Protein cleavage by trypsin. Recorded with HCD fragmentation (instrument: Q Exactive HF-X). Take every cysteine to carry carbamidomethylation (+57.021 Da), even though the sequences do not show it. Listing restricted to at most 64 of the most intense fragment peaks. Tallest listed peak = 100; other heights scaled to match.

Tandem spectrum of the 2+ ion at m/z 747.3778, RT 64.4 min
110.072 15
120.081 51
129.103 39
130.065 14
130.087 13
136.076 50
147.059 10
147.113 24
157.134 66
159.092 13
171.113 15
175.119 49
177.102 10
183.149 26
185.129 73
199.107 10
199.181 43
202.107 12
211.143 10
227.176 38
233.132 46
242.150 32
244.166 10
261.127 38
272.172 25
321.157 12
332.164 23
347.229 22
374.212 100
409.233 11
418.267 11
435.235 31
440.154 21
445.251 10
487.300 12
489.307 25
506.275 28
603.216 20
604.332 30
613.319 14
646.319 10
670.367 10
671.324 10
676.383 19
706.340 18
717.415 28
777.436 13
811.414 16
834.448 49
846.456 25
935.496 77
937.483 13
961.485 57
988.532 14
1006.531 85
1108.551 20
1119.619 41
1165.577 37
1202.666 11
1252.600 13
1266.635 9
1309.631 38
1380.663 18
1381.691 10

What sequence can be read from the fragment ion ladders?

The precursor ion at m/z 747.3778 carries charge 2+, so its neutral mass is 1492.741 Da.

y series from the C-terminal end, starting value H2O + H+ (19.018):
y1 147.113: +128.095 = K
y3 347.229: +200.116 = tentatively L/I + S, or T + V, order unknown
y4 418.267: +71.038 = A
y5 489.307: +71.040 = A
y6 604.332: +115.025 = D
y7 717.415: +113.083 = L/I
y8 846.456: +129.041 = E
y9 961.485: +115.029 = D
y10 1108.551: +147.066 = F
y11 1165.577: +57.026 = G
y12 1252.600: +87.023 = S
y13 1309.631: +57.031 = G
y14 1380.663: +71.032 = A
What remains between the final y ion and the whole peptide (MH+)? 113.09 = L/I

The b series goes from the N-terminus, and its starting value is a proton (1.007):
b2 185.129: +184.122 = tentatively A + L/I, order unknown
b3 242.150: +57.021 = G

Sequence with mass gaps: LAGSGFDELDAA[200.116 Da]K. Each L may be isoleucine.

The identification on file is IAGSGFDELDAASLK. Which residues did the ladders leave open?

Gap 200.116 -> SL (200.116)
Its calculated mass is 1492.741 Da, and the precursor gives 1492.741.

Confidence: 0.99
Fragment matches: b2 185.129; a2 157.134; y9 961.485; imm(F) 120.081; y1-H2O 129.103; y13 1309.631; y11 1165.577; b3 242.150; y6 604.332; y7 717.415; y8 846.456; y5 489.307; y1 147.113; y3 347.229; y10 1108.551; y14 1380.663; y12 1252.600; y1-NH3 130.087; y4 418.267; y13-H2O++ 646.319